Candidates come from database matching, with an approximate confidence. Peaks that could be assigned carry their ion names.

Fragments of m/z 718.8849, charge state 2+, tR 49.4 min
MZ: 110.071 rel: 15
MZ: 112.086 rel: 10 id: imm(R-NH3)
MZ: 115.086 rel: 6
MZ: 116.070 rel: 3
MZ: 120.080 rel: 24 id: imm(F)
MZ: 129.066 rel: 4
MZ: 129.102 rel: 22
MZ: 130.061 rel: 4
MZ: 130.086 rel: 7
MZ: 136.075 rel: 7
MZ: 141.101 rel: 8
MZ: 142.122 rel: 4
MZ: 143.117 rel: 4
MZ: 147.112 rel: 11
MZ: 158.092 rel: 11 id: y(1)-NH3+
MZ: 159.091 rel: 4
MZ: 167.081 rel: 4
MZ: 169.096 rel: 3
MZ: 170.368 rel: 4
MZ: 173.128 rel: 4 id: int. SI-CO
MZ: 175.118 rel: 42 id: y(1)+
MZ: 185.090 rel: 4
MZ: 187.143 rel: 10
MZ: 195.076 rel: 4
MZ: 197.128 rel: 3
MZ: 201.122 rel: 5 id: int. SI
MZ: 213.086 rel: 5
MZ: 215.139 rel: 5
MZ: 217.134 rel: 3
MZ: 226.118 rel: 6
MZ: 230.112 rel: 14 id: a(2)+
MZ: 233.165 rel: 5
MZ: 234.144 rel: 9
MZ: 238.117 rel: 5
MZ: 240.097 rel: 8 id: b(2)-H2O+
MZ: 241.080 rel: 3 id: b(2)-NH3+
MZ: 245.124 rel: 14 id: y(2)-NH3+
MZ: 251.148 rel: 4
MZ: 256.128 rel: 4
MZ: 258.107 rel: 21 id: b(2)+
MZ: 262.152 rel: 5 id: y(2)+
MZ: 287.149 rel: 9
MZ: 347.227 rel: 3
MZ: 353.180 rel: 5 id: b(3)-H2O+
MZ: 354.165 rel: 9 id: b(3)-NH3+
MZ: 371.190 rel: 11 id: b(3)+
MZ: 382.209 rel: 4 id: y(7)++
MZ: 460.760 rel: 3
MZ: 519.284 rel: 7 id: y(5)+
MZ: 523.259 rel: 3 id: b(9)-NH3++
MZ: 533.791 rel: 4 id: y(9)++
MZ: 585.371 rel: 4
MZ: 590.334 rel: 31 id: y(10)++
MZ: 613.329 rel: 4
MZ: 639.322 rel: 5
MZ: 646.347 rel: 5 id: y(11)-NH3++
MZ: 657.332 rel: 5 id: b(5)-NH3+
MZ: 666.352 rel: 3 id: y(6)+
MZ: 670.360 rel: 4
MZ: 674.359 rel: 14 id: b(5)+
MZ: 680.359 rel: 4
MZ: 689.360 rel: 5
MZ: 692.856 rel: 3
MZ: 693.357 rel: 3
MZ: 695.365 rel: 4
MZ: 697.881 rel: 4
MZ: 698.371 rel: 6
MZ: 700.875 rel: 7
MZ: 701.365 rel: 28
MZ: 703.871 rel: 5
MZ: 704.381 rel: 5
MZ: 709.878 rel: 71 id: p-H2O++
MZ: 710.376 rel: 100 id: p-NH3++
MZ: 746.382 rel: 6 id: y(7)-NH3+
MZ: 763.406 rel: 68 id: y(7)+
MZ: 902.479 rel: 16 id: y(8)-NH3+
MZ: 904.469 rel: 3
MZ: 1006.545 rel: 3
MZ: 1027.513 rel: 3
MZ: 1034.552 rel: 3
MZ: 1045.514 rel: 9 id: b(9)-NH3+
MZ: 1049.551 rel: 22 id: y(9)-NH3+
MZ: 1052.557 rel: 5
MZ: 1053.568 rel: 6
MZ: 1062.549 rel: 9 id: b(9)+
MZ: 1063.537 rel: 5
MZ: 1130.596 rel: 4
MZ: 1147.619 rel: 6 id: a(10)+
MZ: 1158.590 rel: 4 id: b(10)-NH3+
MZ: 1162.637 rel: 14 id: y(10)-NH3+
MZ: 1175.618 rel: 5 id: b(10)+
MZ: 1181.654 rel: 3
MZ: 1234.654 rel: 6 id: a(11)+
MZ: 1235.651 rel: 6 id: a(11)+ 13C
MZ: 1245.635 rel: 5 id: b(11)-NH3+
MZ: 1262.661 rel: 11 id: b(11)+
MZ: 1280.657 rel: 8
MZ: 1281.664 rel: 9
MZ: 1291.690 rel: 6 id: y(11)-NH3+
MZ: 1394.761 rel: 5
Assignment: QELFRPFGSISR
Reliability: near certain
Modifications: none
Theoretical neutral mass: 1435.7572 Da
Error: -1.4 ppm
Matched intensity: 65%
Bonds covered: 8 of 11
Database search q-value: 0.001
Protein's organism: Homo sapiens
Measured neutral mass: 1435.755 Da
Residues the ladder does not order: Q1-E2, F4-R5, G8-S9

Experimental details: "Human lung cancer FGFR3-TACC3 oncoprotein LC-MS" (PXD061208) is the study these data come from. Origin (species): Homo sapiens. Experimental condition: strain: A549; material: cell lysate immunoprecipitate; genotype: FGFR3 overexpression; extract: anti-FLAG immunoprecipitation. Enzyme: trypsin. The measurements used Orbitrap Exploris 480 as the mass spectrometer and HCD for fragmentation.